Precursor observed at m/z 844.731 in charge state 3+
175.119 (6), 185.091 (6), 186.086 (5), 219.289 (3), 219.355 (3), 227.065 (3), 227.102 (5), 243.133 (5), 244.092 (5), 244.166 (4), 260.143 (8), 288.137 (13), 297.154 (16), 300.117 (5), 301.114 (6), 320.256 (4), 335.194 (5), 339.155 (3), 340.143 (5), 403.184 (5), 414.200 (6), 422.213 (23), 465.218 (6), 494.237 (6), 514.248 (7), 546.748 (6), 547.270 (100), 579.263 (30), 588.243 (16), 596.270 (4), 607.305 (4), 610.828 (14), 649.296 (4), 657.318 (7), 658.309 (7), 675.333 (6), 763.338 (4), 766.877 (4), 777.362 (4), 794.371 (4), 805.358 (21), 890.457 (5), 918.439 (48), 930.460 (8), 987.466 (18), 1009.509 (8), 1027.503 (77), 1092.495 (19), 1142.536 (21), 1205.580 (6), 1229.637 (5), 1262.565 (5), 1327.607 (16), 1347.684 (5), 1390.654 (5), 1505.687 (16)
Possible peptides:
1. GAAHQNPEIC(+71.04)LGQDPSPAQPDTSK (confidence 0.90)
Modified residues: propionamide on C10 | Molecular formula: C105H166N32O39S | Theoretical neutral mass: 2531.1711 Da | Intensity explained: 80% | Backbone bonds with an ion: 13 of 23 | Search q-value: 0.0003 | From protein: Twinkle mtDNA helicase (Twnk, Q8CIW5) | Residues: 659-682 | Taxon: Mus musculus | Measured neutral mass: 2531.171 Da
Assignments: y3 at 335.19 | y5 at 547.27 | y6 at 675.33 | y8(2+) at 422.21 | y9 at 930.46 | y10 at 1027.50 | y10(2+) at 514.25 | y11 at 1142.54 | y13 at 1327.61 | b5 at 465.22 | b6 at 579.26 | b8 at 805.36 | b8(2+) at 403.18 | b9 at 918.44 | b10 at 1092.50 | b10(2+) at 546.75 | b11 at 1205.58 | b13 at 1390.65 | b14 at 1505.69 | y6-H2O at 657.32 | y10-H2O at 1009.51 | b7-H2O at 658.31 | a8 at 777.36 | int(PS) at 185.09 | int(GQ) at 186.09 | int(PE) at 227.10 | int(EI) at 243.13 | int(QD) at 244.09 | int(IC(+71.04)-CO) at 260.14 | int(IC(+71.04)) at 288.14 | int(PAQ) at 297.15 | int(DPS) at 300.12 | int(GQD) at 301.11 | int(LGQD) at 414.20

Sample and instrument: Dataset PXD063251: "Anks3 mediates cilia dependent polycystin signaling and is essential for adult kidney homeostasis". The material is from Mus musculus. Experimental condition: strain: Pkd1 flox/flox; Pax8rtTA; TetOCre; material: primary kidney cell culture; extract: anti-Anks3 immunoprecipitate, 75 kDa gel band. Proteolysis was carried out with trypsin. What were the spectra measured on? Q Exactive Plus.